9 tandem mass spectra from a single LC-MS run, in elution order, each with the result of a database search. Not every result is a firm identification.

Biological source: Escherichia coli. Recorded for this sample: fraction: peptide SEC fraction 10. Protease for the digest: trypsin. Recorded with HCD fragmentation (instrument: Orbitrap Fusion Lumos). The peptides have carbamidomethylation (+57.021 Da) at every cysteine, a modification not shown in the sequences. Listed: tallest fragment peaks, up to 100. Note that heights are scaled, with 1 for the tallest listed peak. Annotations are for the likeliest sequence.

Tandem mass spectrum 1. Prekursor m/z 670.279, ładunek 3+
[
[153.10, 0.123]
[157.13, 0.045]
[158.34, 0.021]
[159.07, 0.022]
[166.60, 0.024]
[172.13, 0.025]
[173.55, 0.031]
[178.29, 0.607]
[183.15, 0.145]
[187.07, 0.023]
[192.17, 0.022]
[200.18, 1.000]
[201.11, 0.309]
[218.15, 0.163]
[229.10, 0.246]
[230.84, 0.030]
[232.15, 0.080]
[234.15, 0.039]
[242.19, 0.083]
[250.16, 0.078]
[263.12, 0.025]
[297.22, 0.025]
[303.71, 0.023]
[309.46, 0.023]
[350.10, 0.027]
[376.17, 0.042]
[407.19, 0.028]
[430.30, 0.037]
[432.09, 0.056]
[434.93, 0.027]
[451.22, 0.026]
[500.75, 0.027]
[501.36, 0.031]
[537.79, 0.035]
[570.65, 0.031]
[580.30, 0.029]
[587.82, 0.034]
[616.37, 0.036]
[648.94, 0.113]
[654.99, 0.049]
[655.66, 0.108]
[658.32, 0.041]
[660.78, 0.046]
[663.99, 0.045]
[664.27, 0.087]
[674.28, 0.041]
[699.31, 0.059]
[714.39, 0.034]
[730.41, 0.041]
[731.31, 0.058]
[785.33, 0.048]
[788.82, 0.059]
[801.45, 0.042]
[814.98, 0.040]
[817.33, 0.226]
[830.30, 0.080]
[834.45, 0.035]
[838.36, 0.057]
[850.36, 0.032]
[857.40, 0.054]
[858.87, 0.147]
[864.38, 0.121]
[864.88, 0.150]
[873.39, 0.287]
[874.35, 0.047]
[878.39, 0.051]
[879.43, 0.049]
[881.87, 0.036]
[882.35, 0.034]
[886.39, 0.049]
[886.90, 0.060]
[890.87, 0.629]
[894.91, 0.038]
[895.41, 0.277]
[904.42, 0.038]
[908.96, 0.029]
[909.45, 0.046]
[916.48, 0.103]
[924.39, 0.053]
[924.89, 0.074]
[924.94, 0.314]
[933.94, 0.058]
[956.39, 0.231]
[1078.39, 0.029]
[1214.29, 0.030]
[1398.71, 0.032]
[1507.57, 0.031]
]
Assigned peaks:
y2 +SK 234.15
y7 878.39
y12^2 674.28
y13^2 +N 731.31
y14^2 +D 788.82
y15^2 +G 817.33
y16^2 +F 890.87
y17^2 +M 956.39
b2 +PM 229.10
b3 +F 376.17
y13-64^2 699.31
y15-64^2 785.33
y16-64^2 858.87
y16-18^2 881.87
y16-17^2 882.35
y17-64^2 924.39
a2 201.11
p-64^3 648.94
p-18^3 664.27
y17-64^2 isotope 924.89
Top candidate: PMFGDNGSGMHCHM(ox)SLSK
Conf.: 85%
Alternative assignments: something unlisted, 15%
Mods: oxidation on M14
Formula: C81H125N25O27S4
Calculated monoisotopic mass: 2007.8060 Da
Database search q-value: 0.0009
Protein match: Glutamine synthetase (glnA, P0A9C7)
Protein's organism: Escherichia coli

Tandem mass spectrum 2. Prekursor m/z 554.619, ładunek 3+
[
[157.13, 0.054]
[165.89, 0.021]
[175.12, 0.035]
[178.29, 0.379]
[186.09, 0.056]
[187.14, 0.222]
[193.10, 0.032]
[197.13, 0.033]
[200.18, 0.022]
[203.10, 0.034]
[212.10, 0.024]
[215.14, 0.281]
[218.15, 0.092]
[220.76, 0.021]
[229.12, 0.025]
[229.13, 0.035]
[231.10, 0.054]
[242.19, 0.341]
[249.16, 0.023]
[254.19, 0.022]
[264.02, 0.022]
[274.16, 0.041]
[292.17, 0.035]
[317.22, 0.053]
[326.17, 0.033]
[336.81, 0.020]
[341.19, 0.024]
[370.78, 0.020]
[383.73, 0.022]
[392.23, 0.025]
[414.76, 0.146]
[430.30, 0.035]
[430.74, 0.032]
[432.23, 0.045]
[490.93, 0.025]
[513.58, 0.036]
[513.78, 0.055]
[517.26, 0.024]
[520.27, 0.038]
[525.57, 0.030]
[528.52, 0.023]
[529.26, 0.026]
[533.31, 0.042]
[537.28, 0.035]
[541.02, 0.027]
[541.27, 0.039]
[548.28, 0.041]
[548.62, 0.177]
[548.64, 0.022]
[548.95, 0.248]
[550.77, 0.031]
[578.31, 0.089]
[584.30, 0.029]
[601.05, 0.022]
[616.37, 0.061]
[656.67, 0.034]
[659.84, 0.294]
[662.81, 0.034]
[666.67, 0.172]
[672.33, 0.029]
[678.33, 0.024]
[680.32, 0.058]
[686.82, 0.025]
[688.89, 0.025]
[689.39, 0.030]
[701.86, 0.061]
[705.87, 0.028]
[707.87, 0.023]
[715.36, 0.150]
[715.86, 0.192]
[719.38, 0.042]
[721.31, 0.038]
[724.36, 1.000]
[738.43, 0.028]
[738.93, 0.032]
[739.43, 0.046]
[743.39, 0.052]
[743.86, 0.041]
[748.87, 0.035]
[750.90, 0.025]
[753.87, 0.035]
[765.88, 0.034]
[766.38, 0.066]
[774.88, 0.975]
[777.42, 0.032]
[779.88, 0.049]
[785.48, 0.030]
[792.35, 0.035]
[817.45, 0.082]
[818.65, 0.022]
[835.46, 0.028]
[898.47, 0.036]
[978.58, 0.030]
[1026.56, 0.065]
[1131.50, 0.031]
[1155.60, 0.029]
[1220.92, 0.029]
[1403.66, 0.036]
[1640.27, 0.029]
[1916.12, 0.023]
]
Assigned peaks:
y2 +AK 218.15
y3 +V 317.22
y4 +L 430.30
y6 +GE 616.37
y9 +D(-h2o)AN 898.47
y10 +K 1026.56
y10^2 513.78
y11 +E 1155.60
y11^2 578.31
y12^2 +Y 659.84
y13^2 +E 724.36
y14^2 +T 774.88
b2 +IT 215.14
y13-18^2 715.36
y14-18^2 765.88
y14-17^2 766.38
b2-18 197.13
b3-18 326.17
a2 187.14
p-18^3 548.62
internal-AN 186.09
internal-TE-28 203.10
internal-TE 231.10
p-18^3 isotope 548.95
y13-18^2 isotope 715.86
Top candidate: ITEYEKD(-h2o)ANGELVAK
Conf.: 85%
Alternative assignments: something unlisted, 15%
Mods: dehydration on D7
Formula: C73H116N18O26
Calculated monoisotopic mass: 1660.8308 Da
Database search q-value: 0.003
Protein match: DNA-directed RNA polymerase subunit beta' (rpoC, P0A8T8)
Protein's organism: Escherichia coli

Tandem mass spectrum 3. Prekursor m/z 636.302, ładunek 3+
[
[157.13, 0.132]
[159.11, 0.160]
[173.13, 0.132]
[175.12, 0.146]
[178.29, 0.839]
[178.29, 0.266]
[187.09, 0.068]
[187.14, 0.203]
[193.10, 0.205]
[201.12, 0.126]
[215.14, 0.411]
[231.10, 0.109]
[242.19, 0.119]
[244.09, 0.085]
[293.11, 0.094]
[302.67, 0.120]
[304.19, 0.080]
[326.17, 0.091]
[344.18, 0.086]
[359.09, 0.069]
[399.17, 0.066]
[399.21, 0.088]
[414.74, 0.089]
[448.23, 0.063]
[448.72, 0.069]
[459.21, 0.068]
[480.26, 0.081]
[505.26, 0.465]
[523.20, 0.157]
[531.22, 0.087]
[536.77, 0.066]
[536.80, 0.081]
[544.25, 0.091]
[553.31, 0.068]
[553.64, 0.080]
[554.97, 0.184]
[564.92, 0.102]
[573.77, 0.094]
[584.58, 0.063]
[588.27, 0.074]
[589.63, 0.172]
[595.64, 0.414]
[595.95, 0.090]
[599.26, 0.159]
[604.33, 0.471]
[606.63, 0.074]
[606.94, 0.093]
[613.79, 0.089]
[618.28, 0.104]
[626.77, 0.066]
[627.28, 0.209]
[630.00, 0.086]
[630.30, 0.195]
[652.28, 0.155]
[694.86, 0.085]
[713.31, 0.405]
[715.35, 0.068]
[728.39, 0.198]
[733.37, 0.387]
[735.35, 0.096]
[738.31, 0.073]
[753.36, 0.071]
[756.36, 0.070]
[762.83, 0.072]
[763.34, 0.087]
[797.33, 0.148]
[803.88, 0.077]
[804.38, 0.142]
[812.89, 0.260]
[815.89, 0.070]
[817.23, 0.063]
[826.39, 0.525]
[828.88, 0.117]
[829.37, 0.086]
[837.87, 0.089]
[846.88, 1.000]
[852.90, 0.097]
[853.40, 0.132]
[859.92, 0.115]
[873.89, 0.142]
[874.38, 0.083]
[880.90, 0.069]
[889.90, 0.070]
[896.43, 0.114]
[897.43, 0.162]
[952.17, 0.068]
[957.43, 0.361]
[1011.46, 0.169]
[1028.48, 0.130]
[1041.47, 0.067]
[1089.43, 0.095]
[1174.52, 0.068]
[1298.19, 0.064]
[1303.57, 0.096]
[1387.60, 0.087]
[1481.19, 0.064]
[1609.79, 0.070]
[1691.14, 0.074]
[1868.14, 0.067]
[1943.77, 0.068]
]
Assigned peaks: no ion series assigned
Top candidate: no confident match

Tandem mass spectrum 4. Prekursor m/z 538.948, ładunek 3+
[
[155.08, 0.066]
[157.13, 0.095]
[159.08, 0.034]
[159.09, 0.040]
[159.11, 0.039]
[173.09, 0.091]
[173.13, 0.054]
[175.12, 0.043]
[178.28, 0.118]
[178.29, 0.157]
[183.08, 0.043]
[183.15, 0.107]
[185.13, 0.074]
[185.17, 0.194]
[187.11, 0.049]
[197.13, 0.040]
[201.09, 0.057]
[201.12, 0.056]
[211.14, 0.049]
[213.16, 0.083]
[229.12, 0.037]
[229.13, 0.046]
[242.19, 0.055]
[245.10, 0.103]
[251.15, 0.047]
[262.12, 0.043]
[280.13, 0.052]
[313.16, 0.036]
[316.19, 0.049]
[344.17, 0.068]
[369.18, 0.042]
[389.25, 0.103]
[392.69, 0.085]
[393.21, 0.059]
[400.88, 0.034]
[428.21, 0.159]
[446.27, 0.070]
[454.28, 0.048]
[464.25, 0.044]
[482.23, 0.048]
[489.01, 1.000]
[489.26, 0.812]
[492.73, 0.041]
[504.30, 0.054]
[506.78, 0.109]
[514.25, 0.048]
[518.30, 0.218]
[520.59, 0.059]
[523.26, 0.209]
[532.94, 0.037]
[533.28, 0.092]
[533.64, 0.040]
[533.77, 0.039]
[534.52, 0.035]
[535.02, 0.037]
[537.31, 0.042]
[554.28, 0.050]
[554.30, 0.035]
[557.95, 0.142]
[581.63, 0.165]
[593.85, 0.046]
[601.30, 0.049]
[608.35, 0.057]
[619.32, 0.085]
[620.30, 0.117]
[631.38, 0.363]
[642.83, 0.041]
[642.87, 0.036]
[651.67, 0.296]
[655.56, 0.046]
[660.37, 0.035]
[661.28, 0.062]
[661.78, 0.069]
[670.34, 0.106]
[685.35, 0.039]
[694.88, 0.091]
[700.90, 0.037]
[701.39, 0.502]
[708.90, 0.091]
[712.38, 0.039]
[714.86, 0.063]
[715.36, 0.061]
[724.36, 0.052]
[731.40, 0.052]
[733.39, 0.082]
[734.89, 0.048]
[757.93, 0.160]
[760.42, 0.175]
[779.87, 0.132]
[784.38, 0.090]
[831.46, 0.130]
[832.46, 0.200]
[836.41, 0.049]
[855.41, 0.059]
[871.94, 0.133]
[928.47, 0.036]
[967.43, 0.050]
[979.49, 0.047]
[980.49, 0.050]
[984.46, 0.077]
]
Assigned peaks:
y1 +R 175.12
y4 +E(me)SI 518.30
y5 +L 631.38
y5^2 316.19
y6 +E 760.42
y7 +A 831.46
b2 +HI 251.15
b5 +SGQ 523.26
b6 +F 670.34
b7 +N 784.38
b7^2 392.69
b8 +A 855.41
b8^2 428.21
b9 +E 984.46
b9^2 492.73
y8-17 928.47
y8-18^2 464.25
b9-17 967.43
p-18^3 532.94
p-17^3 533.28
Top candidate: HISGQFNAELE(me)SIR
Conf.: 75%
Alternative assignments: HISGQFNAELESIR(me), 10%; something unlisted, 15%
The peaks do not settle the modification site.
Protein match: Phosphate-specific transport system accessory protein PhoU (phoU, P0A9K7)
Protein's organism: Escherichia coli

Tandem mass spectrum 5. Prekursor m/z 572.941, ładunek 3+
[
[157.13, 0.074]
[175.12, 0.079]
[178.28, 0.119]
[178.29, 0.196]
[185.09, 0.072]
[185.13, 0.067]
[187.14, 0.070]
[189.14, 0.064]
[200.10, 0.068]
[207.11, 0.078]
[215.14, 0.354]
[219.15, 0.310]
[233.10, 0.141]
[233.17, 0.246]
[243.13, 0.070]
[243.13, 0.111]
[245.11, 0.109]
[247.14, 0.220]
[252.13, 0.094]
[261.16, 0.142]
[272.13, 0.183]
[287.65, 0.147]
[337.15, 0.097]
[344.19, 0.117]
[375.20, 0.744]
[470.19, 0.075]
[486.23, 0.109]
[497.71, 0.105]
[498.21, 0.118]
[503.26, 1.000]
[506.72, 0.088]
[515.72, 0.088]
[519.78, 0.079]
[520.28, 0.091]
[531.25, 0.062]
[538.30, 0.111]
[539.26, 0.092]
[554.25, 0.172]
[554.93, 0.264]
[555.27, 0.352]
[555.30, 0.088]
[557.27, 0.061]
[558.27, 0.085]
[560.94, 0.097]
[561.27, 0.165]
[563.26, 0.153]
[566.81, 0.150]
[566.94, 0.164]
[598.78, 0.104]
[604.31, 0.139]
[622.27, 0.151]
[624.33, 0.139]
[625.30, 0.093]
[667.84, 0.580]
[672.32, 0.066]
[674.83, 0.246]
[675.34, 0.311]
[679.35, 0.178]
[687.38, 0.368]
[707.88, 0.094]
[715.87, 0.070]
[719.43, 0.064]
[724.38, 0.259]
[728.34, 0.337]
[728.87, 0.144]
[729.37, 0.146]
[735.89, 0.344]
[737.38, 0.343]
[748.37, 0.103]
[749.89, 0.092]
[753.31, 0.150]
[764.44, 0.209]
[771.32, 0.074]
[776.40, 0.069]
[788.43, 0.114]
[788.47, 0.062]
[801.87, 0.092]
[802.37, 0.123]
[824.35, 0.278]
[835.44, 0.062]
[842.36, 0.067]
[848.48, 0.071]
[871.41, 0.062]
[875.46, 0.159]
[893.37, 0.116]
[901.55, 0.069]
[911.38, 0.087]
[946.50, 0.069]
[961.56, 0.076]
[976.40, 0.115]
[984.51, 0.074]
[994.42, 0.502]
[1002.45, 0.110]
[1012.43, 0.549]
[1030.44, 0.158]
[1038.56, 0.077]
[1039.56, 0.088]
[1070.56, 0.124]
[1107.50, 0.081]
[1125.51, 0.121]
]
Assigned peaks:
y1 +R 175.12
y3 +GE(me) 375.20
y4 +Q 503.26
y4^2 252.13
y5^2 +A 287.65
y6 +L 687.38
y6^2 344.19
y7 +T 788.43
y8 +S 875.46
y9 +A 946.50
y12^2 +EHM 672.32
y13^2 +L 728.87
b6 771.32
b7 +A 842.36
b9 +ST 1030.44
b9^2 515.72
y4-17 486.23
y4-18^2 243.13
y5-17 557.27
b5-18 622.27
b6-18 753.31
b7-18 824.35
b8-18 911.38
b9-18 1012.43
b9-18^2 506.72
b10-18 1125.51
b10-18^2 563.26
b11-18^2 598.78
a2 233.10
a9 1002.45
p-18^3 566.94
y13^2 isotope 729.37
Top candidate: EMLEHMASTLAQGE(me)R
Conf.: 85%
Alternative assignments: something unlisted, 15%
Mods: methylation on E14
Formula: C70H117N21O25S2
Calculated monoisotopic mass: 1715.7971 Da
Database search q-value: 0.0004
Protein match: Integration host factor subunit beta (ihfB, P0A6Y3)
Protein's organism: Escherichia coli

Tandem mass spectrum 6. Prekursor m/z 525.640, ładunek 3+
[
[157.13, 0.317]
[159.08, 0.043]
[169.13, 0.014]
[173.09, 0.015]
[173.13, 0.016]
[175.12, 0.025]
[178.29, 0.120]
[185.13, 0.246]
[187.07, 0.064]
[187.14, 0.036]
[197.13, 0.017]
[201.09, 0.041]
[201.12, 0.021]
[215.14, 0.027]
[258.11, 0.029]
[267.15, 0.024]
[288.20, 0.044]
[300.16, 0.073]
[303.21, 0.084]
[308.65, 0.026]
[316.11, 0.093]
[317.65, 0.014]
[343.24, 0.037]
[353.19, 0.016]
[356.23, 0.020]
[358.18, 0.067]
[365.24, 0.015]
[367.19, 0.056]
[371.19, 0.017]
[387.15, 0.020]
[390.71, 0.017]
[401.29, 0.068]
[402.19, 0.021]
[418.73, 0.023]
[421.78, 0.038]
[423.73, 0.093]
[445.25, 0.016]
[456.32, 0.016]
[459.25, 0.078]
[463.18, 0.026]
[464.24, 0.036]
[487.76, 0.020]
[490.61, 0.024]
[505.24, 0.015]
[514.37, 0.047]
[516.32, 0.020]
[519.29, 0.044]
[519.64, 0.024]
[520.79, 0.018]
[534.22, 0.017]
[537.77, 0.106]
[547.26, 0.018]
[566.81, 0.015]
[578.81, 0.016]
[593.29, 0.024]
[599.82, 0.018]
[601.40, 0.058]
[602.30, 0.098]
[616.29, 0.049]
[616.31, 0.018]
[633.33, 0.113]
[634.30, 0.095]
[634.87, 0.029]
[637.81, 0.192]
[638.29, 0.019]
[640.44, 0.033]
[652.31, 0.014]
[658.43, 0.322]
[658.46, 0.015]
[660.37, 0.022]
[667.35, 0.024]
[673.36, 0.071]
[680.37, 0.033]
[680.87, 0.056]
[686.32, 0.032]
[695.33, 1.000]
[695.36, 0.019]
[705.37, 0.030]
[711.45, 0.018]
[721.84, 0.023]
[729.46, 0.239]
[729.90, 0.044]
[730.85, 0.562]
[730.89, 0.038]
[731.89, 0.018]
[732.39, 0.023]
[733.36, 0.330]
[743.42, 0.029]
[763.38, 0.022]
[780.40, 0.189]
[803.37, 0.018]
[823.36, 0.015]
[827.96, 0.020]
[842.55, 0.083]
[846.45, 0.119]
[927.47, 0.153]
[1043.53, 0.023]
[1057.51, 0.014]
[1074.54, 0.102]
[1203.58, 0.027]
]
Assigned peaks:
y2 +VR(me) 288.20
y3 +I 401.29
y4 +I 514.37
y5 +S 601.40
y6 +G 658.43
y7 +A 729.46
y7^2 365.24
y8 +L 842.55
y8^2 421.78
b5 547.26
b6 +S 634.30
b6^2 317.65
b7 +V 733.36
b7^2 367.19
b8 +L 846.45
b8^2 423.73
b9^2 +A 459.25
b10^2 +G 487.76
y7-18 711.45
y7-18^2 356.23
b6-18 616.29
b6-18^2 308.65
b7-18^2 358.18
b11-18 1043.53
b12-18^2 578.81
a7 705.37
p-18^3 519.64
Top candidate: RFGGESVLAGSIIVR(me)
Conf.: 80%
Alternative assignments: something unlisted, 20%

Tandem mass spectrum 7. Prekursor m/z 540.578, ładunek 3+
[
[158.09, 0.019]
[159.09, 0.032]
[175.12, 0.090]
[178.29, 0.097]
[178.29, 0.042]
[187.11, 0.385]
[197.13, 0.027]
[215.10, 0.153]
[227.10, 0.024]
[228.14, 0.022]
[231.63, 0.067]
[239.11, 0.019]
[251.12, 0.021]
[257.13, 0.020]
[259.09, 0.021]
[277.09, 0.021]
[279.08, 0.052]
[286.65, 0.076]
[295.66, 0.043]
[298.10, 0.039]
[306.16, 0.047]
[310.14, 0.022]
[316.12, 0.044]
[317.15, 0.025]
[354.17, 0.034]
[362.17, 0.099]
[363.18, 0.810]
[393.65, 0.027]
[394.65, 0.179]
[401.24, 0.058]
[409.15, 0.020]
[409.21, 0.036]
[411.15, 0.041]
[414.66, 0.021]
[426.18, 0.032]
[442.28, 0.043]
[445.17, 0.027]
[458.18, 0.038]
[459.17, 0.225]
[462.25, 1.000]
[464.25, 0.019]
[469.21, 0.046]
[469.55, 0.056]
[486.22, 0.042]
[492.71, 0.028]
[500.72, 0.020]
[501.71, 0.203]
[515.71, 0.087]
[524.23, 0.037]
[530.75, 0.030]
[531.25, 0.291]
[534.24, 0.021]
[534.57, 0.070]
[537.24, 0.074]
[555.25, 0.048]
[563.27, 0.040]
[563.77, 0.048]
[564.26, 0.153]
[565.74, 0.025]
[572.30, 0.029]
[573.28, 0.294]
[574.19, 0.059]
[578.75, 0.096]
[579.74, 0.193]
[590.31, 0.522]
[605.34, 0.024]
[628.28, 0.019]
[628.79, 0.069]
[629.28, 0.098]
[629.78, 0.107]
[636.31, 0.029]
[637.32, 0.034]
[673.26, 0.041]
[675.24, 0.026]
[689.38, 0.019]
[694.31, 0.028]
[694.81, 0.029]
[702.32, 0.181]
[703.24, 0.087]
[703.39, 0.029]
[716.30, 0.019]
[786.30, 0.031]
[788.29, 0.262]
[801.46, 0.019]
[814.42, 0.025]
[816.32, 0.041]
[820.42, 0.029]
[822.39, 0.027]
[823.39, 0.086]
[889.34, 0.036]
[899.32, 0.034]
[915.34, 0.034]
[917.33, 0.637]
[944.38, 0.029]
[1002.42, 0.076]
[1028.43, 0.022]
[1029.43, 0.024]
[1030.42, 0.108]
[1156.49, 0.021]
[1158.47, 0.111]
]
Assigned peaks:
y1 +R 175.12
y2 +M 306.16
y3 +G 363.18
y4 +V 462.25
y4^2 231.63
y5 +Q 590.31
y5^2 295.66
y6 +L 703.39
y8^2 +D(al)E 486.22
y10^2 +GV 564.26
y11^2 +M 629.78
y12^3 +F 469.21
b2 +DV 215.10
b3 +F 362.17
b7 788.29
b8 +E 917.33
b9 +L 1030.42
b10 +Q 1158.47
y1-17 158.09
y5-17 573.28
y7-18 814.42
y10-18^2 555.25
y12-18^2 694.31
b8-18 899.32
a2 187.11
a8 889.34
a9 1002.42
p-18^3 534.57
internal-QV 228.14
y12^3 isotope 469.55
y12-18^2 isotope 694.81
Top candidate: DVFMGVDELQVGMR plus an aluminium ion in place of three protons (+23.958 Da), site not determined
Conf.: 90%
Alternative assignments: none found
Protein match: FKBP-type peptidyl-prolyl cis-trans isomerase SlyD (slyD, P0A9L1)
Protein's organism: Escherichia coli

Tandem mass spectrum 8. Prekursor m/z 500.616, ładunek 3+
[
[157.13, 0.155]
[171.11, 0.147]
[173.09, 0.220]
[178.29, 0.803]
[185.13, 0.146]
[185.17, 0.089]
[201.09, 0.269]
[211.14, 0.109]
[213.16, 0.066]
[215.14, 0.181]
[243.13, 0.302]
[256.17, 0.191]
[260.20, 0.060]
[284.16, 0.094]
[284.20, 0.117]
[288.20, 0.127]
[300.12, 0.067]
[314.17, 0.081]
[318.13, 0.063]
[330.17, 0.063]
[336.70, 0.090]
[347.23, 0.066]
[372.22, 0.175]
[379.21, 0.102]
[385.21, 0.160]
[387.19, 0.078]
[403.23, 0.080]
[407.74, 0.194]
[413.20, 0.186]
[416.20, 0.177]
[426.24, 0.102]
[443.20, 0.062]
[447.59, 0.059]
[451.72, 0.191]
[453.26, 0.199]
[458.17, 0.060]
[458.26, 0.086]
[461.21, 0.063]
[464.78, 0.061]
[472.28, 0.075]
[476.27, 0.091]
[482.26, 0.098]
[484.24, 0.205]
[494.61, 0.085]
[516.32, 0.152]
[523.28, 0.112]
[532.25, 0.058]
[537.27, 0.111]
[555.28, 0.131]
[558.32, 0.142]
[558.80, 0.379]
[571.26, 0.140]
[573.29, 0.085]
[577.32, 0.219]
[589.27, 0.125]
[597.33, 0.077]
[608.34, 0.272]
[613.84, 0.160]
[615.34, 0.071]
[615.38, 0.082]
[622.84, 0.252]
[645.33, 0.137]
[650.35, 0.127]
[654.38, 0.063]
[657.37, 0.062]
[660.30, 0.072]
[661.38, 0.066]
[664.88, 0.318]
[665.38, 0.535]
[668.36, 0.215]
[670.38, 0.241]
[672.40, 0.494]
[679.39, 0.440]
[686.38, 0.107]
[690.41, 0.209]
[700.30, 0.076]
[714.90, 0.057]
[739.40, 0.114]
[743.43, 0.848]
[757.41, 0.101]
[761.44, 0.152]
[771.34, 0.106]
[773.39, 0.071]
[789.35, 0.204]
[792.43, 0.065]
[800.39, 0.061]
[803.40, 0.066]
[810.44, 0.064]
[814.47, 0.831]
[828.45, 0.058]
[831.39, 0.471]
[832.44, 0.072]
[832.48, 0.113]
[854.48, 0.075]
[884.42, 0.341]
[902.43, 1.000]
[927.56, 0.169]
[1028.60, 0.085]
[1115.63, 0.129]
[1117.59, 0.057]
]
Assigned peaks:
y2 +LK 260.20
y3 +S 347.23
y4 +E 476.27
y6 +IT(-h2o) 672.40
y6^2 336.70
y7 +A 743.43
y7^2 372.22
y8 +A 814.47
y8^2 407.74
y9 +L 927.56
y10 +T 1028.60
y11 +S 1115.63
y11^2 558.32
y12^2 +E 622.84
y13^2 +L 679.39
y13^3 453.26
y14^2 +A 714.90
b3 +AAL 256.17
b4 +E 385.21
b6 +ST 573.29
b7 +L 686.38
b8 +A 757.41
b9 +A 828.45
y4-18 458.26
y6-18 654.38
y12-18^2 613.84
y13-18^2 670.38
b6-18 555.28
b7-18 668.36
b8-18 739.40
b9-18 810.44
p-18^3 494.61
internal-T(-h2o)ES 300.12
internal-ALE 314.17
internal-EST 318.13
internal-LES 330.17
internal-IT(-h2o)ES 413.20
Top candidate: AALESTLAAIT(-h2o)ESLK
Conf.: 35%
Alternative assignments: something unlisted, 65%

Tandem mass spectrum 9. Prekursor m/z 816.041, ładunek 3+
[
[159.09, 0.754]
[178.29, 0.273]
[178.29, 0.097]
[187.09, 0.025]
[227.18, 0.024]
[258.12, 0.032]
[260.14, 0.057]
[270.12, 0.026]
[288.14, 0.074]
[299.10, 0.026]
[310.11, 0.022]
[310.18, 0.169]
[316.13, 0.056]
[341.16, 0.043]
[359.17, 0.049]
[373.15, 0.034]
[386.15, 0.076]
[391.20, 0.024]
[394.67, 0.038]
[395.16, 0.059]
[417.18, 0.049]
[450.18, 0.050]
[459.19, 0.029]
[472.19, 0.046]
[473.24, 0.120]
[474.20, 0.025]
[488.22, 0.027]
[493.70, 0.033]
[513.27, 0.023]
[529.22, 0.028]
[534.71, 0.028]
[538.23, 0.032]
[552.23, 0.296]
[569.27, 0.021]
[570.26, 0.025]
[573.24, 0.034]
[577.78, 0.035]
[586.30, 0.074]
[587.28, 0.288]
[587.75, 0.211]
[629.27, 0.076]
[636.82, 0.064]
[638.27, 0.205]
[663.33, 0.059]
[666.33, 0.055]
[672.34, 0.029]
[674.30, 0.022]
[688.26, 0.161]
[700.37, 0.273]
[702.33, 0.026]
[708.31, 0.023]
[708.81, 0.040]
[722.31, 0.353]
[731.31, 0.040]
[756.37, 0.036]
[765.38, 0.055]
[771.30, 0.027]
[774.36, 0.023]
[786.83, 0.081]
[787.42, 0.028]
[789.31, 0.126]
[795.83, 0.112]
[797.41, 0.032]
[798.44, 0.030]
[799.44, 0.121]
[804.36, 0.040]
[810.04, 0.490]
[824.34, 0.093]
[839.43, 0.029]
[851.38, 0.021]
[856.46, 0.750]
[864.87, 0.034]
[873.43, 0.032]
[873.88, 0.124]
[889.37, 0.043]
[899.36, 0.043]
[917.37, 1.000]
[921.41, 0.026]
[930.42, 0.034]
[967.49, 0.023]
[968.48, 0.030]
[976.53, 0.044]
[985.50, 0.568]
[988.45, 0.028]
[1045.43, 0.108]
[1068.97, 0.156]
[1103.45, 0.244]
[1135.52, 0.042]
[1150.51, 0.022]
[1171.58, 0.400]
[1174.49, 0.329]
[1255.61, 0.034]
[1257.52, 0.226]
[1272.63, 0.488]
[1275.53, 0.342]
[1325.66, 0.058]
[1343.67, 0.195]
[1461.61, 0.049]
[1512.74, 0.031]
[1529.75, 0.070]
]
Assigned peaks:
y2 +YK 310.18
y3 +Y 473.24
y4 +N 587.28
y5 +L 700.37
y6 +V 799.44
y7 +G 856.46
y8 +E 985.50
y9 +W 1171.58
y9^2 586.30
y10 +T 1272.63
y10^2 636.82
y11 +A 1343.67
y11^2 672.34
y12 +W 1529.75
y12^2 765.38
b4 472.19
b5 +T 573.24
b6 +D 688.26
b7 +T 789.31
b8 +Q 917.37
b9 +W 1103.45
b10 +A 1174.49
b11 +T 1275.53
b12 +W 1461.61
y4-18 569.27
y4-17 570.26
y7-17 839.43
y8-18 967.49
y8-17 968.48
y9-17^2 577.78
y10-17 1255.61
y11-18 1325.66
y11-18^2 663.33
y12-18^2 756.37
b7-18 771.30
b8-18 899.36
b11-18 1257.52
a8 889.37
p-18^3 810.04
internal-WA 258.12
internal-TW-28 260.14
internal-TW-18 270.12
internal-TW 288.14
internal-WE 316.13
internal-WAT-18 341.16
internal-WAT 359.17
internal-WEG 373.15
internal-LNY 391.20
internal-TWE 417.18
internal-TWEG 474.20
internal-ATWE 488.22
imm W 159.09
Top candidate: M(ox)NID(-h2o)TDTQWATWEGVLNYYK
Conf.: 55%
Alternative assignments: M(ox)NIDT(-h2o)DTQWATWEGVLNYYK, 15%; M(ox)NIDTD(-h2o)TQWATWEGVLNYYK, 10%; M(ox)NIDTDT(-h2o)QWATWEGVLNYYK, 5%; something unlisted, 15%
The peaks do not settle the modification site.
Protein match: Fructose-bisphosphate aldolase class 2 (fbaA, P0AB72)
Protein's organism: Escherichia coli